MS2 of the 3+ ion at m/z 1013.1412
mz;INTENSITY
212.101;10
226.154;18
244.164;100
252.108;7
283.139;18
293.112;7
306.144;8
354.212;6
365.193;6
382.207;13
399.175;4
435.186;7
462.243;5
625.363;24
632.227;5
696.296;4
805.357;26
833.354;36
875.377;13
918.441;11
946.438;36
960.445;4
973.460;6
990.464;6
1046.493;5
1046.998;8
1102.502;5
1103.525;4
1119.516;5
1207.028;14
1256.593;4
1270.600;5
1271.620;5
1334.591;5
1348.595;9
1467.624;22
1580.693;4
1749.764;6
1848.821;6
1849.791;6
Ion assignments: 244.164 [y2+ +PK]; 625.363 [y6+]; 1256.593 [y11+]; 1046.493 [y19++]; 306.144 [b3+ +AAY]; 435.186 [b4+ +E]; 696.296 [b7+ +FGG]; 833.354 [b8+ +H]; 946.438 [b9+ +I]; 1207.028 [b22++]; 226.154 [y2-H2O+]; 973.460 [y9-NH3+]; 1102.502 [y10-NH3+]; 960.445 [y17-H2O++]; 805.357 [a8+]; 918.441 [a9+]; 212.101 [internal PN]; 252.108 [internal GGH]; 283.139 [internal PNA]; 293.112 [internal YE]; 365.193 [internal GGHI]; 382.207 [internal PNAV]; 399.175 [internal FGGH]; 462.243 [internal PGAVH]; 1046.998 [y19++ isotope]
ID: AAYEFGGHIPGAVHSTWHEYSDPNAVPK (fairly confident, 90%)
PTMs: none; Chemical formula: C139H193N37O41; Calculated monoisotopic mass: 3036.4155 Da; Precursor mass error: -4.5 ppm; Explained intensity: 78%; Backbone bonds with an ion: 8 of 27; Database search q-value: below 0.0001; From protein: Sulfurtransferase (NITMOv2_3597, A0A0K2GGM9); Position in protein: 30-57; Organism: Nitrospira moscoviensis; Observed mass: 3036.402 Da; Stretches of unproven order: A1-Y3, F5-G7, P10-W17, H18-D22, P23-V26, P27-K28

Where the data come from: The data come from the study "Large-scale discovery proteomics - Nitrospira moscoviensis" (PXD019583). Organism of origin: Nitrospira moscoviensis. The sample: run type: fraction series; strain: M-1; genome: NZ_CP011801.1; material: cells; medium: NOB mineral salts medium with nitrite; setting: membrane bioreactor, steady state; extract: soluble protein fraction, high pH reversed-phase fractionated; fraction: high pH fraction 6. Proteolysis was carried out with trypsin. Measurements were performed with Q Exactive as the instrument.